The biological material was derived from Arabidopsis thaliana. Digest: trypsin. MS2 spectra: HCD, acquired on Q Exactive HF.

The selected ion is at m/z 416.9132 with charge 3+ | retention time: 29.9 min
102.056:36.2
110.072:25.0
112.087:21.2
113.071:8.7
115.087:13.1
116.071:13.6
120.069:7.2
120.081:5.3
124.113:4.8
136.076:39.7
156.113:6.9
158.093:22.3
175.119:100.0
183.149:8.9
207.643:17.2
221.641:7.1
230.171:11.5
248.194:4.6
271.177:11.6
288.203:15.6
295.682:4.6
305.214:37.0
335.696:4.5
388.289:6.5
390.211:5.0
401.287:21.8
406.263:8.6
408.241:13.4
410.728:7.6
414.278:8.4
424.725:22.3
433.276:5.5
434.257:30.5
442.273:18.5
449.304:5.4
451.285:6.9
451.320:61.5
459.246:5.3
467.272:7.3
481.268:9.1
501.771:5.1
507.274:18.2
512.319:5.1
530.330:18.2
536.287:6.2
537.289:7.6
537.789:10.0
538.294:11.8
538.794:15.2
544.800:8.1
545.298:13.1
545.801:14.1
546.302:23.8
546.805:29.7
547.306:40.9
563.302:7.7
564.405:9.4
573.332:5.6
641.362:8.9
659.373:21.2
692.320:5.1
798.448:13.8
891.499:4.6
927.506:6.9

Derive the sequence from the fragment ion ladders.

The neutral mass is 1247.718 Da for the 3+ precursor at m/z 416.9132.

The y series is read from the C-terminus and starts from water plus a proton (19.018):
y1 175.119: +156.101 = R
y2 288.203: +113.084 = L/I
y3 401.287: +113.084 = L/I
y4 530.330: +129.043 = E
y5 659.373: +129.043 = E
The whole peptide (MH+) lies 589.35 above the last y ion, matching maybe E + R, or V + W, after taking off the terminal +304.21; order not shown

Together the steps give [gap 589.35]EELLR, with each open stretch written as its mass. Any L could be I.

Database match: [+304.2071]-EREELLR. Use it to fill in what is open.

589.35 = [+304.2071]-ER (calculated 589.351)
The whole peptide comes to 1247.716 Da, against 1247.718 measured.

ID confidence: 0.99
Assigned peaks: {"175.119": "y(1)", "305.214": "tag ion", "102.056": "imm(E)", "434.257": "b(1)", "158.093": "y(1)-NH3", "424.725": "b(4)^2+", "401.287": "y(3)", "112.087": "imm(R-NH3)", "659.373": "y(5)", "530.330": "y(4)", "288.203": "y(2)", "798.448": "y(6)-NH3", "408.241": "y(6)^2+", "271.177": "y(2)-NH3", "481.268": "b(5)^2+", "641.362": "y(5)-H2O", "406.263": "a(1)", "573.332": "b(2)-NH3", "512.319": "y(4)-H2O", "295.682": "b(2)^2+"}